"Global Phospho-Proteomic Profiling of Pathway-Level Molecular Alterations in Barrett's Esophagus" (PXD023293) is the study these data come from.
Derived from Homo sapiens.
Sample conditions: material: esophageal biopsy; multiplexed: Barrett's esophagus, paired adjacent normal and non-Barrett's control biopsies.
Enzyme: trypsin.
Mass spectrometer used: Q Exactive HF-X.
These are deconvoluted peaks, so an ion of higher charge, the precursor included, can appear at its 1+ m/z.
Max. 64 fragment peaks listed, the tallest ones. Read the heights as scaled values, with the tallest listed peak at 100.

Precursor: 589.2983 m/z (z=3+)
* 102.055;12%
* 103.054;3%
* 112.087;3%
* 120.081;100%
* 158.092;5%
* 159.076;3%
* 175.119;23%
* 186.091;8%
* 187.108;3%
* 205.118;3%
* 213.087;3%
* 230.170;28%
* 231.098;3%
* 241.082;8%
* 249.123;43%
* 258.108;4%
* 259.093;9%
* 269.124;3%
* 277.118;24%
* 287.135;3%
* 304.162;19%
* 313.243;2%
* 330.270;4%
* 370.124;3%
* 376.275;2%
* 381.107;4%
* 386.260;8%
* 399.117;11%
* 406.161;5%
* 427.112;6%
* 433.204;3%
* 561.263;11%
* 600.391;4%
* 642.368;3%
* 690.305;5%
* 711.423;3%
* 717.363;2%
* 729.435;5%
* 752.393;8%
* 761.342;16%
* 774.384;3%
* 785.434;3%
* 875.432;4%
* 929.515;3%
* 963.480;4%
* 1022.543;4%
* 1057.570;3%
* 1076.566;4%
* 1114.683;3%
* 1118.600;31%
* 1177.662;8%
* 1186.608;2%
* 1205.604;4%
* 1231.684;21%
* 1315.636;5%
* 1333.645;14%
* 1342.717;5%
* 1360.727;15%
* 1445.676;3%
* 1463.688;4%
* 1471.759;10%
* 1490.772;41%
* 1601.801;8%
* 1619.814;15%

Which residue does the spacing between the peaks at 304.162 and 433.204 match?
The separation is 129.042, consistent with glutamate (E) at residue mass 129.043.

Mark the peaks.
y1 +R = 175.119; y2 +E = 304.162; y3 +E = 433.204; y4 +Q = 561.263; y5 +E = 690.305; y6 +A = 761.342; y7 +K[+229.1629] = 1118.600; y8 +I = 1231.684; y9 +E = 1360.727; b2 +FE = 277.118; b3 +E = 406.161; y1-NH3 = 158.092; y2-NH3 = 287.135; y9-H2O = 1342.717; y10-H2O = 1471.759; a2 = 249.123; internal EE-CO = 231.098; internal EE-H2O = 241.082; internal EQ = 258.108; internal EE = 259.093; internal EIK[+229.1629] = 600.391; internal EEIK[+229.1629] = 729.435; imm. E = 102.055; imm. R-NH3 = 112.087; imm. F = 120.081; cleaved tag = 230.170

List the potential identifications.
FEEEIK[+229.1629]AEQEER (0.99)

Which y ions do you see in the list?
y1, y2, y3, y4, y5, y6, y7, y8 and y9.

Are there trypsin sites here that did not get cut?
The chain stayed uncut after K6, which makes 1.

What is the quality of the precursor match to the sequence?
The calculated m/z comes out at 589.2984, for an error of -0.1 ppm.